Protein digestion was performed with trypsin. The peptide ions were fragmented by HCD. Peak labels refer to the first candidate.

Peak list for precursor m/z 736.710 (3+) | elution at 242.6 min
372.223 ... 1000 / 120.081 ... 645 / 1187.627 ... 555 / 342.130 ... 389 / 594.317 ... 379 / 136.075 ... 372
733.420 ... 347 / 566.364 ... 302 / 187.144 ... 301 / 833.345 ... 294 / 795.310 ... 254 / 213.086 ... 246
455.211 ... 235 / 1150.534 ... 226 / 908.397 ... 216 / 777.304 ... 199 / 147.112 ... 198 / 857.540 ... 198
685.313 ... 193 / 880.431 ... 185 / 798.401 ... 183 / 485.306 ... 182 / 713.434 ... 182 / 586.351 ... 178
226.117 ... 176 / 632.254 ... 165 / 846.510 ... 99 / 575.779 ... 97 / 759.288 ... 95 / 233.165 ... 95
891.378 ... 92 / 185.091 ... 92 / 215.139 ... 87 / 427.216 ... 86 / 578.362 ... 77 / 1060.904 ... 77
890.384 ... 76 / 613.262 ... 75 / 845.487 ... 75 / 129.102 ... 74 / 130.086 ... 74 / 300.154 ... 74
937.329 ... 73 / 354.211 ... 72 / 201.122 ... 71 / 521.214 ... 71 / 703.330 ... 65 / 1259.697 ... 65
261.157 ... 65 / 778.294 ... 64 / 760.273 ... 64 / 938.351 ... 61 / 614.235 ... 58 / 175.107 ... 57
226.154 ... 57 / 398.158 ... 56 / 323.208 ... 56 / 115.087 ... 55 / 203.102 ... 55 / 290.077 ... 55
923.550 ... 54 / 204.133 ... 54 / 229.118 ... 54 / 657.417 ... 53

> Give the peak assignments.
* 147.112 = y1 +K
* 372.223 = y3 +PQ
* 485.306 = y4 +I
* 586.351 = y5 +T
* 733.420 = y6 +F
* 846.510 = y7 +I
* 1187.627 = y10 +PDE
* 594.317 = y10 2+
* 203.102 = b2 +TT
* 632.254 = b6
* 795.310 = b7 +Y
* 908.397 = b8 +I
* 129.102 = y1-H2O
* 130.086 = y1-NH3
* 354.211 = y3-H2O
* 185.091 = b2-H2O
* 614.235 = b6-H2O
* 777.304 = b7-H2O
* 778.294 = b7-NH3
* 890.384 = b8-H2O
* 891.378 = b8-NH3
* 175.107 = a2
* 187.144 = int(TI-CO)
* 213.086 = int(PD)
* 215.139 = int(TI)
* 226.117 = int(PQ)
* 233.165 = int(IF-CO)
* 261.157 = int(IF)
* 342.130 = int(PDE)
* 455.211 = int(IPDE)
* 703.330 = int(PDEIFT)
* 120.081 = Imm-F
* 136.075 = Imm-Y

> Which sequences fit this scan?
TTEDGQYIIPDEIFTIPQK [high, 99%]

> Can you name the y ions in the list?
y1, y3, y4, y5, y6, y7 and y10.

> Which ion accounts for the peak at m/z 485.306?
m/z 485.306: y4, the last 4 residues (IPQK), charge 1+.

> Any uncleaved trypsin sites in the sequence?
No site was missed.

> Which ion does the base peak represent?
m/z 372.223 represents y3, namely the last 3 residues (PQK), charge 1+.